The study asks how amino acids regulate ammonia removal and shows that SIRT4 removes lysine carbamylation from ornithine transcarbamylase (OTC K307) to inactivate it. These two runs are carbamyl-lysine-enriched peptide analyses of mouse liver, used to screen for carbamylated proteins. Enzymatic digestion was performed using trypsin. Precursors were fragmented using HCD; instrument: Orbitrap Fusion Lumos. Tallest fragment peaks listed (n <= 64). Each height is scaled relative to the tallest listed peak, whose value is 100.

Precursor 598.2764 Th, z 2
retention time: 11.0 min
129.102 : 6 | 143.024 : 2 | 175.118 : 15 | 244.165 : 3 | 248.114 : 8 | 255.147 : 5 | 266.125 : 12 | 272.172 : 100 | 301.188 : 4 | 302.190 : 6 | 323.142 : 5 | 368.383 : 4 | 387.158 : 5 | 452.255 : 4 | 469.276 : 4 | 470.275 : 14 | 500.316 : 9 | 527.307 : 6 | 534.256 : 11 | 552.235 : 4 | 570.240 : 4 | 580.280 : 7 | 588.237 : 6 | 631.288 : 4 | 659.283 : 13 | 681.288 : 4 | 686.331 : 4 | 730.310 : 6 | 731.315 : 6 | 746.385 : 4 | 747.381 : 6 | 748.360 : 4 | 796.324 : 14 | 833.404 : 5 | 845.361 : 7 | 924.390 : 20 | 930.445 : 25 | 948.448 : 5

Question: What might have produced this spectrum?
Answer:
1. GAHGGTAEQDPR (0.99)

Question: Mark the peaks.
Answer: 175.118 is y1 | 272.172 is y2 | 930.445 is y9 | 534.256 is y10 2+ | 266.125 is b3 | 323.142 is b4 | 681.288 is b8 | 924.390 is b10 | 255.147 is y2-NH3 | 248.114 is b3-H2O

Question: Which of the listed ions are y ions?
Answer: y1, y2, y9 and y10.

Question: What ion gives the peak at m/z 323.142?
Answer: The signal at m/z 323.142 is annotated b4: the first 4 residues (GAHG), charge 1+.

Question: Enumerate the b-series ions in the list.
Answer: b3, b4, b8 and b10.

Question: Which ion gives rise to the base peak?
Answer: The annotation at m/z 272.172 is y2, which stands for the last 2 residues (PR), charge 1+.